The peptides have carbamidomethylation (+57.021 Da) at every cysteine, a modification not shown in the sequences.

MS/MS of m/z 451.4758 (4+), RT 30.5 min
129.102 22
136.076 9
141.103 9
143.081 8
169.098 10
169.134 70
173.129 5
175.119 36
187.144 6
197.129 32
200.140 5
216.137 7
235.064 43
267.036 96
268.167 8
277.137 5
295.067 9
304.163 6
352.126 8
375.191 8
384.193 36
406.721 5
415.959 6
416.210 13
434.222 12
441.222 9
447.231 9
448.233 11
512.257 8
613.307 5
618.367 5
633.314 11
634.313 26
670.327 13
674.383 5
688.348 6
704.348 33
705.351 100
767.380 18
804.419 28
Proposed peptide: AAPAFKYTGEPGTAHER (0.99)
Chemical formula: C80H119N23O25
Matched intensity: 21%
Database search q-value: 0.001
Organism: Ectocarpus siliculosus
What each peak is: 175.119 [y1], 304.163 [y2], 441.222 [y3], 512.257 [y4], 613.307 [y5], 670.327 [y6], 767.380 [y7], 384.193 [y7²⁺], 415.959 [y15⁴⁺], 143.081 [b2], 375.191 [y7-H2O²⁺], 136.076 [imm Y]

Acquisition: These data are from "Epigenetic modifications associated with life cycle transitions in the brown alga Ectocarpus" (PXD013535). Source species: Ectocarpus siliculosus. Sample conditions: strain: Ec32; material: histones from isolated nuclei; extract: acid-extracted histones, SDS-PAGE gel band, protease digest. Digestion enzyme: trypsin. The instrument in this experiment was Q Exactive HF-X; ions were fragmented by HCD.